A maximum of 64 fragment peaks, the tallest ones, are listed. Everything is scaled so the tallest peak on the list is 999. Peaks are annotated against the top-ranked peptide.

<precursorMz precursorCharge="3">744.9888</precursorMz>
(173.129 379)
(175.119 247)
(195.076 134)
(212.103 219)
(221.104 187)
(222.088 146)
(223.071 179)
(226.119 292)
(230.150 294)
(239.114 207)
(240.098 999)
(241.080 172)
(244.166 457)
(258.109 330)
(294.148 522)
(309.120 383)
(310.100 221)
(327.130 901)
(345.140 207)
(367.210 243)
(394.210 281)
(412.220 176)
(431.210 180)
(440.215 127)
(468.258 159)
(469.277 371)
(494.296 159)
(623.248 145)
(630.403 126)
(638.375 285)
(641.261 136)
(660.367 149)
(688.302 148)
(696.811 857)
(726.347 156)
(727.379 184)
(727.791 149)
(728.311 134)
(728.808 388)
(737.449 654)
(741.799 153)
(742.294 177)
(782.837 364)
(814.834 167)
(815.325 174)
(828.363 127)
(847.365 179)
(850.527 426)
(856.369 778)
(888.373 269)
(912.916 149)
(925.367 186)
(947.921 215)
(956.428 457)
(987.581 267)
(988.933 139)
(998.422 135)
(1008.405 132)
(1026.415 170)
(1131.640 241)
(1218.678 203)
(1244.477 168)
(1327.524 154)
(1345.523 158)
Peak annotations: 294.15 = y2 +M[Oxidation]K | 431.21 = y3 +H | 728.81 = y11++ | 814.83 = y13++ +GD | 888.37 = y14++ +F | 258.11 = b2 +EQ | 345.14 = b3 +S | 230.15 = y2-CH4SO | 367.21 = y3-CH4SO | 468.26 = y4-CH4SO | 726.35 = y6-CH4SO | 696.81 = y11-CH4SO++ | 782.84 = y13-CH4SO++ | 856.37 = y14-CH4SO++ | 240.10 = b2-H2O | 241.08 = b2-NH3 | 327.13 = b3-H2O | 440.22 = b4-H2O
Peptide: EQSIFGDHRDEEEETHM[Oxidation]K
Reliability: probable, 90%
Competing matches: none
Mods: oxidation on M17; Chemical formula: C91H137N27O37S; Intensity explained: 41%; Cleavages seen: 7 of 17; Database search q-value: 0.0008; Organism: Homo sapiens; Stretches of unproven order: E1-Q2, G6-D7, H8-T15, M17-K18
Probably co-isolated: GNTSGSHIVNHLVR, charge 2, m/z 745.90; its peaks: 175.12 = y1 | 638.38 = y5 | 641.26 = b7 | 850.53 = y7 | 987.58 = y8 | 1131.64 = y10 | 1218.68 = y11

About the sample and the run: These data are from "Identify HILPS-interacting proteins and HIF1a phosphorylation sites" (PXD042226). Species sampled: Homo sapiens. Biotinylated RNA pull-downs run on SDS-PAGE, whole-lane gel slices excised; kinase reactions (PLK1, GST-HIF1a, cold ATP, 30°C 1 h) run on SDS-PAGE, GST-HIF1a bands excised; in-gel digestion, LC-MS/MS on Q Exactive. Recorded for this sample: material: in vitro kinase reaction (recombinant GST-HIF1a); treatment: kinase: PLK1 T210D (active). Proteins were subjected to digestion with trypsin. Fragmentation was carried out by HCD, with Q Exactive as the instrument.